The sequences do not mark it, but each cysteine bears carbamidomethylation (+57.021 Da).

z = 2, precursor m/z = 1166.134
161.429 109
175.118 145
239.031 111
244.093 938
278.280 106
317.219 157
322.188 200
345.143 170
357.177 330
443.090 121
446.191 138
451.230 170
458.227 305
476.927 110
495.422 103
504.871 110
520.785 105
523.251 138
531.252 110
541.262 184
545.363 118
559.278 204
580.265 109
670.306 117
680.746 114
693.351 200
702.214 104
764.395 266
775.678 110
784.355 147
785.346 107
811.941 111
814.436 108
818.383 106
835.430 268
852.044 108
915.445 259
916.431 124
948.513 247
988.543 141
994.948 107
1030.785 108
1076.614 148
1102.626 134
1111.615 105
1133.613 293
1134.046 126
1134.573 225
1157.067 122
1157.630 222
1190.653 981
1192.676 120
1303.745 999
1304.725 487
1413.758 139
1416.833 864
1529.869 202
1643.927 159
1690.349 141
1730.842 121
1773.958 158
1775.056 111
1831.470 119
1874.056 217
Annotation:
ion	m/z
y1 +R	175.12
y2 +F	322.19
y3 +E	451.23
y4 +E	580.27
y5 +L	693.35
y6 +A	764.40
y7 +A	835.43
y8 +L	948.51
y9 +K	1076.61
y10 +G	1133.61
y11 +G	1190.65
y12 +L	1303.75
y13 +I	1416.83
y15 +NI	1643.93
y17 +TE	1874.06
b2 +DQ	244.09
b3 +L	357.18
b4 +T	458.23
b5 +T	559.28
b8 +ENI	915.45
b5-H2O	541.26
b6-H2O	670.31
b7-H2O	784.36
b7-NH3	785.35
precursor-NH3++	1157.63
int. TEN	345.14
int. TTEN	446.19
Best candidate: DQLTTENIILGGKLAALEEFR
Probability correct: 0.99
Formula: C103H171N27O34; Share of listed intensity explained: 63%; Cleavages seen: 18 of 20; Observed mass: 2330.253 Da

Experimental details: Conditions of this sample: run type: standard. Dissociation method: HCD. The sample consists of synthetic peptides.